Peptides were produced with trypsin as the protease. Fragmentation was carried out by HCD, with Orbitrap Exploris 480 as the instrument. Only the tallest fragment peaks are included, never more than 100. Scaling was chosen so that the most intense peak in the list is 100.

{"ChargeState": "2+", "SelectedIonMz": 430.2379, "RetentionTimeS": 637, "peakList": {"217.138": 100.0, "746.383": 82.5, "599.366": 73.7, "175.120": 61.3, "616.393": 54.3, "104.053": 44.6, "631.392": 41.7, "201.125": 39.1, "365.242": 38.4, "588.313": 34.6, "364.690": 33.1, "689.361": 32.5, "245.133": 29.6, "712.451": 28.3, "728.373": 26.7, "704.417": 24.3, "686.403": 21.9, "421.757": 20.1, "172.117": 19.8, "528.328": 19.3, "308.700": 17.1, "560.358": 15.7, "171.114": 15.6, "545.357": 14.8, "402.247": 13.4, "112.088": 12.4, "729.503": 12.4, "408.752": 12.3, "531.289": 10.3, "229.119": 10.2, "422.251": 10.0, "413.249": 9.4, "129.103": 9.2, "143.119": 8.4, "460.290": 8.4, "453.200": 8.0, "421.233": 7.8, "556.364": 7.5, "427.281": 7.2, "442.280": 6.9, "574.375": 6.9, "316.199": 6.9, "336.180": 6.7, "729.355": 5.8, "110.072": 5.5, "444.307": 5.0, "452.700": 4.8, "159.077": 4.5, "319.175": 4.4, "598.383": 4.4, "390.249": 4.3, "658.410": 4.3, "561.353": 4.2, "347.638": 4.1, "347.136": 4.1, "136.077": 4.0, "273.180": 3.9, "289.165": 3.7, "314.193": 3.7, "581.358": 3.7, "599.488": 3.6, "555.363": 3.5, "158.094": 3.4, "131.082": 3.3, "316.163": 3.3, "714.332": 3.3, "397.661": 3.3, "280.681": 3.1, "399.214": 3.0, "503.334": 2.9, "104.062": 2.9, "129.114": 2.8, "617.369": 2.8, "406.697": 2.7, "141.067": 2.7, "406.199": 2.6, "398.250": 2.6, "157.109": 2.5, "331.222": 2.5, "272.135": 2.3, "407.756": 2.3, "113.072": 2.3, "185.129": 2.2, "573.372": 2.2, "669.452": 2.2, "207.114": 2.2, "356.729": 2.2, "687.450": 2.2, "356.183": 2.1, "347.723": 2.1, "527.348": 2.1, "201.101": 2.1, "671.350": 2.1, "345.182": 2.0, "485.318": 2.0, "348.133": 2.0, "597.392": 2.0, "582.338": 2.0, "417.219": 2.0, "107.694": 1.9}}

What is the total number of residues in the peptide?
Residue count: 8.

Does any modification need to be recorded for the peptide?
No modification to report.

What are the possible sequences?
IGTGELNR
Est. probability: 99%
Close rivals: n/a

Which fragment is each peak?
Imm-R-NH3 (112.088), Imm-R (129.114), a(2) (143.119), y(1)-H2O (157.109), y(1)-NH3 (158.094), b(2) (171.114), y(1) (175.120), y(2)-NH3 (272.135), y(2) (289.165), y(6)-H2O^2 (336.180), y(6)^2 (345.182), y(7)-H2O^2 (364.690), y(3) (402.247), p-H2O^2 (421.233), y(4) (531.289), y(5) (588.313), y(6)-H2O (671.350), y(6) (689.361), y(7)-H2O (728.373), y(7)-NH3 (729.355), y(7) (746.383)

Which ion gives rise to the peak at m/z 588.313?
That peak, m/z 588.313, is y(5): the last 5 residues (GELNR), charge 1+.

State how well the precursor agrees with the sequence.
The calculated m/z equals 430.2352; accordingly, the error equals +6.2 ppm.

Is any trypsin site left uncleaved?
Zero missed sites.

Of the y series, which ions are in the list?
y1, y2, y3, y4, y5, y6 and y7.